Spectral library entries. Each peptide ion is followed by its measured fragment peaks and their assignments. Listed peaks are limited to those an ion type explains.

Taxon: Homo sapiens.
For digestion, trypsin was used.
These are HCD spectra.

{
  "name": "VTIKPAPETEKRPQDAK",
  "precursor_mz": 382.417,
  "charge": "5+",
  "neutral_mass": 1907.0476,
  "mz_values": [129.10, 218.15, 649.84, 733.88, 536.79, 173.13, 541.27, 147.11, 685.36, 130.09, 640.83, 421.75, 201.12, 592.31, 601.31, 297.19, 725.38, 200.14],
  "intensity_values": [999, 400, 340, 124, 114, 97, 96, 91, 88, 87, 85, 74, 71, 55, 55, 51, 41, 40],
  "ion": ["y1-H2O", "y2", "y11++", "y13++", "y9++", "a2", "y5-NH3", "y1", "y12++", "y1-NH3", "y11-H2O++", "y7++", "b2", "y10-H2O++", "y10++", "int. KPA", "y13-NH3++", "y2-H2O"]
}
Chance of being right: 0.99

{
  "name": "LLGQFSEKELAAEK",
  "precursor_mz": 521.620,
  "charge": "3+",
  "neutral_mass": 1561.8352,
  "mz_values": [199.18, 129.10, 120.08, 147.11, 186.09, 1004.53, 725.38, 669.34, 130.09, 1151.59, 668.84, 276.16, 227.18, 631.32, 788.46, 660.35, 917.50, 299.17],
  "intensity_values": [999, 904, 666, 647, 596, 386, 371, 370, 363, 318, 262, 200, 165, 153, 150, 131, 131, 117],
  "ion": ["a2", "y1-H2O", "Imm-F", "y1", "int. GQ", "y9", "y13++", "y12++ isotope", "y1-NH3", "y10", "y12++", "y2", "b2", "y11-H2O++", "y7", "y6", "y8", "int. LGQ"]
}
Chance of being right: 0.99